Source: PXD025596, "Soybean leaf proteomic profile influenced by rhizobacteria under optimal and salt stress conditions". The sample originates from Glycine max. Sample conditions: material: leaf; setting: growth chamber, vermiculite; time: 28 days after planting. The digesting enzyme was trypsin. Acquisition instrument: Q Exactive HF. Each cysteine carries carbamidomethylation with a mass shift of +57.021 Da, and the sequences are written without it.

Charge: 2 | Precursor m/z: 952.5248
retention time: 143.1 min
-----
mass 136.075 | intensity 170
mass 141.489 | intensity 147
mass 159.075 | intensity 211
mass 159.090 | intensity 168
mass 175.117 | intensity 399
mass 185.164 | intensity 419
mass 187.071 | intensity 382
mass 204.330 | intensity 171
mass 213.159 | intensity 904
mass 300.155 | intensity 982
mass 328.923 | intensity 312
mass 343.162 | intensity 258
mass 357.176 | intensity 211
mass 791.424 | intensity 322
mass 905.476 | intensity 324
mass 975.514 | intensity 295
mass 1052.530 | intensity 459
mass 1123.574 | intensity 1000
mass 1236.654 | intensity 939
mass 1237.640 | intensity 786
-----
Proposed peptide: LVVENILAFNPSFWVR, 90%
PTMs: none; Elemental formula: C92H138N22O22; Precursor mass error: -0.3 ppm; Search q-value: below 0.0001; Order taken from the database: L1-V2, V3-I6, P11-V15
Peaks accounted for:
159.090	imm W
175.117	y1
185.164	a2
213.159	b2
343.162	internal VEN
357.176	internal ENI
791.424	y6
905.476	y7
1052.530	y8
1123.574	y9
1236.654	y10